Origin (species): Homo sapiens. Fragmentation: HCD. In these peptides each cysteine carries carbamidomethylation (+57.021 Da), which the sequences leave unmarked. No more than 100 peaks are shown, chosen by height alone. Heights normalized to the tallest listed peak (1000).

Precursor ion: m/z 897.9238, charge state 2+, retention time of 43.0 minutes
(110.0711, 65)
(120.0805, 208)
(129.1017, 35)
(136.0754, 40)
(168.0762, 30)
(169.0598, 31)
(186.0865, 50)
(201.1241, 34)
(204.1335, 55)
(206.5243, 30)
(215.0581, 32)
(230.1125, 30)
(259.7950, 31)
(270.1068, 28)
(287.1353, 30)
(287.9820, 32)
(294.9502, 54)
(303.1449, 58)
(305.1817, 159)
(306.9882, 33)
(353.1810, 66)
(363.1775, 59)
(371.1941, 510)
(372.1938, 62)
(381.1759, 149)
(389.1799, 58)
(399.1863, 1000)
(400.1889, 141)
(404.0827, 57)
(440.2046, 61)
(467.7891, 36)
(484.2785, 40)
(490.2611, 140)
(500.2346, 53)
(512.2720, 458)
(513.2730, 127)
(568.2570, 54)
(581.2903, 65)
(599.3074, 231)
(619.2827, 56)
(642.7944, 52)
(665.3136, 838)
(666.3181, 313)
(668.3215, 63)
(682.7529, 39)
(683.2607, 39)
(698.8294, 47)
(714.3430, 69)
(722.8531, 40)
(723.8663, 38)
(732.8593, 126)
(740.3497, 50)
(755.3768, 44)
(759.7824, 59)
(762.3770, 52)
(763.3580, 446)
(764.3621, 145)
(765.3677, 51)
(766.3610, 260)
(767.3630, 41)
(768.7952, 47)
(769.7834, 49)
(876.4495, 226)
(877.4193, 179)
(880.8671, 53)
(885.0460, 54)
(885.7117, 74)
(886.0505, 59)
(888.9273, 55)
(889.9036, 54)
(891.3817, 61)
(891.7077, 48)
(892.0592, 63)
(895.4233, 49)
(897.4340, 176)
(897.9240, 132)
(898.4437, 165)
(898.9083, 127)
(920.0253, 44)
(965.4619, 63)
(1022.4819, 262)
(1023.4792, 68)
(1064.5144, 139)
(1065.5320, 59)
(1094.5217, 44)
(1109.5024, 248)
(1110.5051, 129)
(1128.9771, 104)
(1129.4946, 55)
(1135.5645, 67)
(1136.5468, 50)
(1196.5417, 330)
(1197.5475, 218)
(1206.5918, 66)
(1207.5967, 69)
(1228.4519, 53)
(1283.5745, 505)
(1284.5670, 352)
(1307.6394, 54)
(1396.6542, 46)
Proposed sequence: [Gln->pyro-Glu]-QSSLLSSSGAQTPGAHHF - high
Calculated monoisotopic mass: 1793.8333 Da
Error: -0.1 ppm
Explained intensity: 62%
Bonds covered: 12 of 17
Measured neutral mass: 1793.833 Da
Order not fixed by the main ion series: Q1-S3, A10-Q11, G14-A15, H17-F18
Ion assignments: 399.1863 b4, 665.3136 y6, 371.1941 a4, 1283.5745 y13, 512.2720 b5, 1284.5670 y13 isotope, 1196.5417 y12, 666.3181 y6 isotope, 1022.4819 y10, 766.3610 y7, 1109.5024 y11, 599.3074 b6, 1197.5475 y12 isotope, 120.0805 imm. F, 381.1759 b4-H2O, 400.1889 b4 isotope, 897.9240 precursor 2+, 1110.5051 y11 isotope, 513.2730 b5 isotope, 1023.4792 y10 isotope, 581.2903 b6-H2O, 110.0711 imm. H, 965.4619 y9, 668.3215 b7-H2O, 372.1938 a4 isotope, 440.2046 y3, 363.1775 int. PGAH, 303.1449 y2, 888.9273 precursor-H2O 2+, 568.2570 y5, 500.2346 int. PGAHH, 698.8294 y14 2+, 1396.6542 y14, 755.3768 y15 2+, 767.3630 y7 isotope, 484.2785 a5, 201.1241 int. SL, 230.1125 int. QT